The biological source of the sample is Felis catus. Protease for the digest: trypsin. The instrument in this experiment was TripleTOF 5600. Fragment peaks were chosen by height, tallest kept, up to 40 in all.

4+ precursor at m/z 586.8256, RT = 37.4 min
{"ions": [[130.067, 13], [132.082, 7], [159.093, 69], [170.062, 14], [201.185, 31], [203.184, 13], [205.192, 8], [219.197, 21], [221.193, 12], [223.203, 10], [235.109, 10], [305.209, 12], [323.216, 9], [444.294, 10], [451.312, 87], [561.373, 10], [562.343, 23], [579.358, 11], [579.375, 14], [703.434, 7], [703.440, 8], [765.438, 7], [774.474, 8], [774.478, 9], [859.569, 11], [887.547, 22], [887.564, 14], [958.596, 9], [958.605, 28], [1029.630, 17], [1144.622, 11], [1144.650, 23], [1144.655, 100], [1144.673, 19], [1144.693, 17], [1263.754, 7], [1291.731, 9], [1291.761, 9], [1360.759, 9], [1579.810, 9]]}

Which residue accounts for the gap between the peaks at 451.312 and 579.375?
Measured gap 128.063 versus residue mass 128.059: a match to glutamine (Q).

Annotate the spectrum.
- 451.312: y1 +K(itraq8)
- 579.375: y2 +Q
- 703.440: b3 +(itraq8)-RLE
- 774.478: b4 +A
- 887.564: b5 +L
- 958.596: b6 +A
- 1029.630: b7 +A
- 1144.655: b8 +D
- 1291.731: b9 +F
- 1579.810: b12 +SSN
- 562.343: y2-NH3
- 1360.759: b10-H2O
- 859.569: a5
- 159.093: immonium W
- 305.209: cleaved tag

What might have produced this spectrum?
(itraq8)-RLEALAADFSSNWQK(itraq8)
Match confidence: confident